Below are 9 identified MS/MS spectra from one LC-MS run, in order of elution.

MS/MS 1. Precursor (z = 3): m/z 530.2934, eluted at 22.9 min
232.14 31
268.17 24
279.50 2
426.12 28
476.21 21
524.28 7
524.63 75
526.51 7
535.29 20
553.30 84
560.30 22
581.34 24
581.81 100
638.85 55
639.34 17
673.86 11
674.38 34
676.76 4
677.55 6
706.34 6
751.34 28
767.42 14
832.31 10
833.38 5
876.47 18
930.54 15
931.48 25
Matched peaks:
y11++	581.81
y10++	553.30
y2	232.14
b6	581.34
y7-NH3	767.42
y13++	673.86
precursor-H2O+++	524.28
Proposed peptide: ELALGPSHPAIRDGR (confidence 0.90)
Mods: none; Explained intensity: 39%; Order taken from the database: E1-L2, A3-L4, S7-D13, G14-R15

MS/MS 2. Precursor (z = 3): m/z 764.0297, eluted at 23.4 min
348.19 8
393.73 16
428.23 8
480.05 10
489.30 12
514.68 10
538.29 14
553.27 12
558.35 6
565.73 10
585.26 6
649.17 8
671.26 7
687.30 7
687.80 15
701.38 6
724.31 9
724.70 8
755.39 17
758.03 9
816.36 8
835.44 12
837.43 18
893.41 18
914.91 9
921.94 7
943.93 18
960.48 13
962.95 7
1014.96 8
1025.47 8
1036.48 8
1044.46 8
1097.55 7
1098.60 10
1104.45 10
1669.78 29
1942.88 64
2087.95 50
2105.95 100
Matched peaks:
y21	2105.95
y20	1942.88
y21-H2O	2087.95
y17	1669.78
b19++	943.93
y10	960.48
precursor-H2O+++	758.03
b3	348.19
y21-H2O++	1044.46
y20-H2O++	962.95
y11	1097.55
Proposed peptide: ALYGTDGTQNATHGSDSPISAAR (confidence 0.90)
Mods: none; Explained intensity: 51%; Order taken from the database: A1-L2, G4-D6, G7-T12, G14-I19, S20-R23

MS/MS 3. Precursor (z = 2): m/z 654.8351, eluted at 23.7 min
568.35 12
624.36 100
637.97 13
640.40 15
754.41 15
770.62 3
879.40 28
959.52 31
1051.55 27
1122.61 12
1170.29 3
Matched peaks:
y6	624.36
b9	879.40
y10	1051.55
y11	1122.61
Proposed peptide: DAAGQLEGHLAAR (confidence 0.90)
Mods: none; Explained intensity: 65%; Order taken from the database: D1-A2, G4-E7, G8-H9, L10-R13

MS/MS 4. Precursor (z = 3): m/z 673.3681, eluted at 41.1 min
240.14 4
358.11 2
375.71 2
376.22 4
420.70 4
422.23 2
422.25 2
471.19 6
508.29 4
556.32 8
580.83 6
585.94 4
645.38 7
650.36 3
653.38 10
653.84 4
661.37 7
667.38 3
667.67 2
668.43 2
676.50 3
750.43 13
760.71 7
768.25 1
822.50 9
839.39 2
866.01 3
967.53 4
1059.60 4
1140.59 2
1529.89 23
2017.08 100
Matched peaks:
y14	1529.89
y7	750.43
y6	653.38
y5	556.32
b4-H2O	471.19
y11++	580.83
b10	1140.59
b3-H2O	358.11
Proposed peptide: (+42.01)-MDSLLQKPGQKPPPVQGR (confidence 0.90)
Mods: acetylation on the N-terminus; Explained intensity: 27%; Order taken from the database: M1-L4, L5-K7, P8-Q10, P14-R18

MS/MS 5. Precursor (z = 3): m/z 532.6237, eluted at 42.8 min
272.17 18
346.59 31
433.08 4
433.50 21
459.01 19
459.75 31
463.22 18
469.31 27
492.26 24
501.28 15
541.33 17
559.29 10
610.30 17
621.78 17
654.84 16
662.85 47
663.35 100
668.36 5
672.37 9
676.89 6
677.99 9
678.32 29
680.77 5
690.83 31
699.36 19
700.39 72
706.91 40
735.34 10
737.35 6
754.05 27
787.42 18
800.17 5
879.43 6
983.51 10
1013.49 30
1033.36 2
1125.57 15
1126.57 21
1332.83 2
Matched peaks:
y6	700.39
b12++	662.85
b9++	492.26
y2	272.17
y7	787.42
b9	983.51
b5	559.29
b6	672.37
b8-NH3	879.43
Proposed peptide: AKIDMIHSSILDPR (confidence 0.90)
Mods: none; Explained intensity: 27%; Order taken from the database: A1-M5, I10-D12, P13-R14

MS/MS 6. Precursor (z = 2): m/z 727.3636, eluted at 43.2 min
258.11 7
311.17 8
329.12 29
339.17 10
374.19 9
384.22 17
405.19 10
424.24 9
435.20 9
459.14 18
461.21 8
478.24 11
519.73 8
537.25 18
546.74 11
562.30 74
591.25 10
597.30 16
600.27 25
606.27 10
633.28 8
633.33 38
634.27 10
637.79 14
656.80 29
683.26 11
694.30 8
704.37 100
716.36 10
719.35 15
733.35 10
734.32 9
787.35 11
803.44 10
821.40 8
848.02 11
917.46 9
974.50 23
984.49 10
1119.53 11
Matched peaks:
y8	704.37
y6	562.30
y7	633.33
y11	974.50
b5	537.25
y9	803.44
b6-NH3	634.27
y10	917.46
b8	821.40
b6-H2O	633.28
Proposed peptide: AFNFGNVAAGATASR (confidence 0.90)
Mods: none; Explained intensity: 44%; Order taken from the database: A1-F4, G10-R15

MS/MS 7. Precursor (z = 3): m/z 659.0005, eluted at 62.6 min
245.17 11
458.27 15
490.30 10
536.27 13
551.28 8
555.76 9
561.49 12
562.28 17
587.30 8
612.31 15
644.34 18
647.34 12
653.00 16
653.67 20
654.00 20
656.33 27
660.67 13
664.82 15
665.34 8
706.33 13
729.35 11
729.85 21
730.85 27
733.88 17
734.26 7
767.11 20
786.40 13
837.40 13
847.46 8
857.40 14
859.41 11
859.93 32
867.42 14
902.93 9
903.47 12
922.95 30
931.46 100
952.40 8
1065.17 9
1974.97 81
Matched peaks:
y16++	931.46
precursor	1974.97
y16-NH3++	922.95
y11-NH3++	656.33
precursor-H2O+++	653.00
y11++	664.82
b11-H2O++	612.31
y4	458.27
b15-H2O++	857.40
b6	647.34
y14++	859.41
y12++	729.35
b10-H2O++	555.76
y15++	902.93
y7	847.46
y5	587.30
Proposed peptide: LGSFLEQHSELFEVDPK (confidence 0.99)
Mods: none; Explained intensity: 52%; Order taken from the database: F4-L5, Q7-E10, L11-F12, V14-K17

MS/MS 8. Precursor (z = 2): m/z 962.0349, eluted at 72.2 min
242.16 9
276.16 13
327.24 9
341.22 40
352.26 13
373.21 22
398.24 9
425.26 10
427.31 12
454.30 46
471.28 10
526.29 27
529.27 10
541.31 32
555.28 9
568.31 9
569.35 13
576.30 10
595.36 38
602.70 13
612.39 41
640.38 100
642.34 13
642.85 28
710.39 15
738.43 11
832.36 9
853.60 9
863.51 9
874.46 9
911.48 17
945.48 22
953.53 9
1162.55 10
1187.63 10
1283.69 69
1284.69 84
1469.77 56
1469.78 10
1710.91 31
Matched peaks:
b6	640.38
y12 isotope	1284.69
y12	1283.69
y13	1469.77
b5	454.30
a6	612.39
b4	341.22
y16	1710.91
y9	945.48
y3	373.21
y12++	642.34
y8	874.46
precursor-NH3++	953.53
Proposed peptide: VLAGLWPLQAGEITTPEK (confidence 0.90)
Mods: none; Explained intensity: 59%; Order taken from the database: V1-L2, A3-G4, P7-Q9, G11-T15, P16-K18

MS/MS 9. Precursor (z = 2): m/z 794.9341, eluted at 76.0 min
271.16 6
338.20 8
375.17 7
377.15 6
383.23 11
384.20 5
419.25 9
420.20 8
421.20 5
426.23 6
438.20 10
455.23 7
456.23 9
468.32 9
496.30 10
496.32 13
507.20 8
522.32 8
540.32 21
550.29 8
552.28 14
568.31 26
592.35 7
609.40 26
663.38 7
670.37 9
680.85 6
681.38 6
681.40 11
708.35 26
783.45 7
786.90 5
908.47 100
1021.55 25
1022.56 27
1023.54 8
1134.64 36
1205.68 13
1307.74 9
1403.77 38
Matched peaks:
y8	908.47
y13	1403.77
y10	1134.64
b11-NH3	1022.56
y6	708.35
b6	568.31
internal PTALLL	609.40
y9	1021.55
y11	1205.68
b7	681.40
b5-NH3	438.20
y3	419.25
y4	550.29
b5	455.23
b7-H2O	663.38
internal SSAM	377.15
Proposed peptide: ANPTALLLSSAMMLR (confidence 0.99)
Mods: none; Explained intensity: 65%; Order taken from the database: A1-N2, P3-T4, L8-S9, S10-A11, M13-R15

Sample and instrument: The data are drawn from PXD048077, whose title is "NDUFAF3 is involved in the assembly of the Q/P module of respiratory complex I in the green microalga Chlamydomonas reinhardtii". Derived from Chlamydomonas reinhardtii. Sample conditions: material: purified mitochondria; extract: immunoprecipitation eluate. Digestion was done with trypsin. The instrument in this experiment was Q Exactive.